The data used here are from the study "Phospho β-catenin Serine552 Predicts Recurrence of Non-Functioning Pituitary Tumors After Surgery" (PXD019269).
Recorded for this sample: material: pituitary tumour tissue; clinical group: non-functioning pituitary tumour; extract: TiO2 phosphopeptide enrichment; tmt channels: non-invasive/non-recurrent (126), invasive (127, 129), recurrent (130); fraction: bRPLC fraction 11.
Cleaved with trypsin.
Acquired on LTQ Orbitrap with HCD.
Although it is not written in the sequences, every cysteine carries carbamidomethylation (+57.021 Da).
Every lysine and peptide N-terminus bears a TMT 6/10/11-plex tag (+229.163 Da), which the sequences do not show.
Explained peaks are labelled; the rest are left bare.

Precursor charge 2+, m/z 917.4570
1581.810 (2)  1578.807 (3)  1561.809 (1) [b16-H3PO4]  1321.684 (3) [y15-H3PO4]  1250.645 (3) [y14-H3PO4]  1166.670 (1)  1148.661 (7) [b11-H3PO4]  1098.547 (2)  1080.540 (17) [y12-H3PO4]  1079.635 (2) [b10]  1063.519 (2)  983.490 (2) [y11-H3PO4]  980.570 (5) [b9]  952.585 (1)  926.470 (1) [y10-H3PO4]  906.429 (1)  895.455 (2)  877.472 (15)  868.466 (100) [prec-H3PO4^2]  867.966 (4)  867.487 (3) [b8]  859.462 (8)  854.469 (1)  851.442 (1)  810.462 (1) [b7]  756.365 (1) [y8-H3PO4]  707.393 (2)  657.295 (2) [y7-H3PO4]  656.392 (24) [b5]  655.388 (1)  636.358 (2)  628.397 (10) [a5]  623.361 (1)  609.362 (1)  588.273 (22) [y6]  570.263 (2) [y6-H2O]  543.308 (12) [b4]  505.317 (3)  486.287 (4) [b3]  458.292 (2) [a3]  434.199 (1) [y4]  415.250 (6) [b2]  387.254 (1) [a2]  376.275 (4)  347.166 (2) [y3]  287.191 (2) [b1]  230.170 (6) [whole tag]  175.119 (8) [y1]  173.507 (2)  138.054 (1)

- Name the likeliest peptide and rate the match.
  GQAGLPGGLVS(+79.97)PGSGDR
Confidence: 0.99

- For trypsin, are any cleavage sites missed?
  Missed sites: 0.

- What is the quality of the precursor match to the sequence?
  Theoretical m/z 917.4565; mass error +0.5 ppm.